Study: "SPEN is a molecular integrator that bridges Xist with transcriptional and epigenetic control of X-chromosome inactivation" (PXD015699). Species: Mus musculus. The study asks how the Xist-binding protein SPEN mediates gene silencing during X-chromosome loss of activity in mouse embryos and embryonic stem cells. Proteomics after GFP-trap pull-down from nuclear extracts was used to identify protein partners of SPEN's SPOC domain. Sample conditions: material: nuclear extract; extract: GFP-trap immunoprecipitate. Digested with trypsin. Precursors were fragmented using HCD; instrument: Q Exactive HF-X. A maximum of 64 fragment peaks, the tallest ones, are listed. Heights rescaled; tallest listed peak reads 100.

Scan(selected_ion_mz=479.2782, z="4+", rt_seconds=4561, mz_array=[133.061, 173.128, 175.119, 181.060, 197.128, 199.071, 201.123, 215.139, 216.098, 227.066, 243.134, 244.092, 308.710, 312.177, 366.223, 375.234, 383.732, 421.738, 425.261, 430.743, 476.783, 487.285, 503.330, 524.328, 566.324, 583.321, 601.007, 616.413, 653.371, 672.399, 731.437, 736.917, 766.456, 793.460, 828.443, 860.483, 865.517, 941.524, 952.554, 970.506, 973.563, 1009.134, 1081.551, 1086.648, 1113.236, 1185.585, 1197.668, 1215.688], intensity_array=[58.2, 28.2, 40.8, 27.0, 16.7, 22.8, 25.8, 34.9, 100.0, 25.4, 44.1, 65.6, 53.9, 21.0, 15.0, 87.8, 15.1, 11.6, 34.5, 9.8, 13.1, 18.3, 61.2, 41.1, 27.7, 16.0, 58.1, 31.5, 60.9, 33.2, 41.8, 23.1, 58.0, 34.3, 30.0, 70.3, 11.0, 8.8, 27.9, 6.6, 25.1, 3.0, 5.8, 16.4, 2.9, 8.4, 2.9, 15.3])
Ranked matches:
1. ISQLEKELIEDLKSLR (near certain)
Mods: none
Theoretical neutral mass: 1913.0833 Da
Error: +0.2 ppm
Intensity explained: 63%
Bond coverage: 14 of 15
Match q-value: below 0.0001
Species: Mus musculus
Measured neutral mass: 1913.084 Da
Peak assignments: a2 = 173.128, y1 = 175.119, b2 = 201.123, internal LE-CO = 215.139, internal SQ = 216.098, internal LE = 243.134, y5 2+ = 308.710, y6 2+ = 366.223, y3 = 375.234, y7-H2O 2+ = 421.738, y7 2+ = 430.743, y8 2+ = 487.285, y4 = 503.330, b10-H2O 2+ = 583.321, y15 3+ = 601.007, y5 = 616.413, y11 2+ = 672.399, y6 = 731.437, y12 2+ = 736.917, y13 2+ = 793.460, b7 = 828.443, y7 = 860.483, b8 = 941.524, y8 = 973.563, y9 = 1086.648, y10 = 1215.688
Probable second peptide in the scan: DQLESVLEVLHR [z=3] - b2 = 244.092, y2 = 312.177, y3 = 425.261, y4 = 524.328, y5 = 653.371, y6 = 766.456, y8 = 952.554